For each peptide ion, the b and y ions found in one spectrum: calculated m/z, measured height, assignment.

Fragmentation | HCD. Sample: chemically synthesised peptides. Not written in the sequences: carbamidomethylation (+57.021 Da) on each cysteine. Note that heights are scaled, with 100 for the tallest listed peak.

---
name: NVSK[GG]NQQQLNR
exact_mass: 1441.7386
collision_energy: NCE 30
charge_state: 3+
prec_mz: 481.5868
ms2:
  175.119: 18  # y1
  201.627: 3  # y3++
  214.119: 34  # b2
  289.162: 46  # y2
  301.151: 4  # b3
  393.199: 5  # b6++
  402.246: 64  # y3
  530.305: 100  # y4
  543.289: 4  # b4
  571.805: 20  # y8++
  615.321: 59  # y9++
  657.331: 4  # b5
  658.363: 51  # y5
  664.855: 5  # y10++
  786.422: 25  # y6
  900.465: 74  # y7
  913.449: 3  # b7

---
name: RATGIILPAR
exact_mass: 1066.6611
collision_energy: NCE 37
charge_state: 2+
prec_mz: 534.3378
ms2:
  175.119: 100  # y1
  228.146: 3  # b2
  246.156: 3  # y2
  306.695: 2  # b6++
  329.193: 2  # b3
  343.209: 23  # y3
  363.237: 1  # b7++
  386.215: 4  # b4
  456.293: 15  # y4
  499.299: 28  # b5
  569.377: 18  # y5
  612.383: 55  # b6
  682.461: 6  # y6
  725.467: 62  # b7
  739.482: 16  # y7
  822.520: 6  # b8
  840.530: 34  # y8
  893.557: 24  # b9
  911.567: 40  # y9

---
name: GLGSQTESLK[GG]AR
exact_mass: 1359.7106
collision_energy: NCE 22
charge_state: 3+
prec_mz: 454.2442
ms2:
  171.113: 19  # b2
  175.119: 3  # y1
  228.134: 2  # b3
  246.156: 7  # y2
  301.193: 1  # y4++
  344.709: 3  # y5++
  459.754: 2  # y7++
  488.294: 13  # y3
  523.783: 6  # y8++
  558.288: 2  # b10++
  567.299: 8  # y9++
  595.810: 100  # y10++
  601.378: 6  # y4
  688.410: 16  # y5
  817.453: 7  # y6
  918.500: 10  # y7

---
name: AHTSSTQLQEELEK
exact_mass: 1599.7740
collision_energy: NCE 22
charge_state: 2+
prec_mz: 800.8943
ms2:
  209.103: 100  # b2
  310.151: 40  # b3
  1291.638: 40  # y11
  1392.685: 80  # y12

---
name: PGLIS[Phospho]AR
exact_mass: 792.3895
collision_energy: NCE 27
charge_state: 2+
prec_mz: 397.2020
ms2:
  155.081: 100  # b2
  175.119: 23  # y1
  246.156: 38  # y2
  268.166: 49  # b3
  381.250: 6  # b4
  413.154: 13  # y3
  526.238: 4  # y4
  639.323: 10  # y5
  696.344: 41  # y6

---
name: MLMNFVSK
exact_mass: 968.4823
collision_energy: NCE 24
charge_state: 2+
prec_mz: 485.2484
ms2:
  147.113: 2  # y1
  234.145: 7  # y2
  245.132: 32  # b2
  333.213: 3  # y3
  363.186: 2  # y6++
  376.172: 1  # b3
  419.728: 5  # y7++
  480.282: 3  # y4
  594.325: 15  # y5
  725.365: 100  # y6
  838.449: 35  # y7

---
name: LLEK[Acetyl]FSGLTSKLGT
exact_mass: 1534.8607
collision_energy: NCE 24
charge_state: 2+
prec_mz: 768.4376
ms2:
  120.066: 2  # y1
  177.087: 9  # y2
  227.175: 43  # b2
  290.171: 13  # y3
  356.218: 16  # b3
  418.266: 22  # y4
  505.298: 29  # y5
  526.324: 54  # b4
  590.832: 13  # y11++
  606.346: 55  # y6
  623.856: 51  # b11++
  655.354: 44  # y12++
  673.392: 45  # b5
  680.398: 71  # b12++
  708.909: 61  # b13++
  711.896: 15  # y13++
  719.430: 11  # y7
  760.424: 25  # b6
  776.451: 55  # y8
  817.445: 17  # b7
  863.483: 100  # y9
  930.529: 37  # b8
  1010.552: 98  # y10
  1031.577: 24  # b9
  1118.609: 20  # b10
  1180.657: 37  # y11
  1246.704: 38  # b11
  1309.700: 38  # y12
  1359.788: 14  # b12

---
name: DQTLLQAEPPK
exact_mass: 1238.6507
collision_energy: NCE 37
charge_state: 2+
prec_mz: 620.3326
ms2:
  147.113: 4  # y1
  244.093: 25  # b2
  244.166: 26  # y2
  341.218: 100  # y3
  345.140: 11  # b3
  458.225: 1  # b4
  470.261: 3  # y4
  541.298: 4  # y5
  669.357: 6  # y6
  782.441: 12  # y7
  895.525: 6  # y8
  996.572: 7  # y9

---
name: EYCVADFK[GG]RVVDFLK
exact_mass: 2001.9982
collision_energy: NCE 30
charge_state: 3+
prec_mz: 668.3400
ms2:
  147.113: 11  # y1
  260.197: 5  # y2
  293.113: 21  # b2
  407.265: 16  # y3
  438.769: 2  # y7++
  453.144: 7  # b3
  522.292: 4  # y4
  559.838: 2  # y8++
  621.361: 1  # y5
  633.372: 17  # y9++
  690.885: 23  # y10++
  726.404: 100  # y11++
  775.938: 50  # y12++
  855.953: 50  # y13++
  937.485: 3  # y14++

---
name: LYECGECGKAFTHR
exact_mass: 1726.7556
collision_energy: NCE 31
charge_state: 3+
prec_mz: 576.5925
ms2:
  175.119: 15  # y1
  277.155: 20  # b2
  312.178: 4  # y2
  406.197: 3  # b3
  408.727: 2  # y7++
  413.226: 8  # y3
  488.743: 11  # y8++
  553.264: 28  # y9++
  560.294: 10  # y4
  581.775: 26  # y10++
  631.331: 18  # y5
  661.790: 63  # y11++
  708.800: 4  # b12++
  726.311: 100  # y12++
  759.426: 3  # y6
  807.843: 51  # y13++
  816.448: 9  # y7
  976.478: 8  # y8
  1105.521: 1  # y9
  1162.542: 4  # y10
  1322.573: 1  # y11

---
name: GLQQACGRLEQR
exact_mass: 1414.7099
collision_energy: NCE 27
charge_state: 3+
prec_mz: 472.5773
ms2:
  171.113: 12  # b2
  175.119: 2  # y1
  299.171: 4  # b3
  303.178: 7  # y2
  379.717: 10  # y6++
  459.732: 15  # y7++
  495.251: 40  # y8++
  545.304: 1  # y4
  559.280: 72  # y9++
  623.309: 100  # y10++

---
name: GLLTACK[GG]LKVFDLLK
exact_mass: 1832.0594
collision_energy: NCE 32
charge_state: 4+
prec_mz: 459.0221
ms2:
  147.113: 38  # y1
  171.113: 32  # b2
  187.144: 35  # y3++
  260.197: 24  # y2
  284.197: 4  # b3
  367.726: 2  # y6++
  373.281: 23  # y3
  385.245: 3  # b4
  431.773: 3  # y7++
  449.260: 1  # b11+++
  459.936: 2  # y10+++
  483.615: 2  # y11+++
  488.308: 17  # y4
  517.297: 7  # y12+++
  554.992: 3  # y13+++
  609.384: 18  # y9++
  635.376: 23  # y5
  673.387: 2  # b11++
  689.400: 60  # y10++
  724.918: 100  # y11++
  734.445: 23  # y6
  775.442: 96  # y12++
  862.540: 16  # y7
  975.624: 14  # y8
  1217.762: 5  # y9

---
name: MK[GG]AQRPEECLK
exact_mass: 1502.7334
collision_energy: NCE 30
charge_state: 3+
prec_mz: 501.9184
ms2:
  147.113: 8  # y1
  260.197: 2  # y2
  365.195: 3  # b5++
  374.186: 5  # b2
  388.186: 2  # y6++
  420.228: 4  # y3
  445.223: 2  # b3
  466.237: 5  # y7++
  478.243: 1  # b7++
  530.266: 10  # y8++
  542.764: 3  # b8++
  549.270: 3  # y4
  565.785: 100  # y9++
  622.779: 5  # b9++
  679.321: 2  # b10++
  686.854: 38  # y10++
  775.365: 6  # y6

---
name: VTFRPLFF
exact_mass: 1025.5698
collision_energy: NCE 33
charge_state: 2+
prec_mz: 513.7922
ms2:
  166.086: 52  # y1
  201.123: 19  # b2
  252.650: 2  # b4++
  301.176: 4  # b5++
  313.155: 18  # y2
  504.293: 16  # b4
  523.292: 7  # y4
  601.346: 2  # b5
  679.393: 12  # y5
  714.430: 66  # b6
  826.461: 100  # y6
  861.498: 41  # b7
  927.509: 72  # y7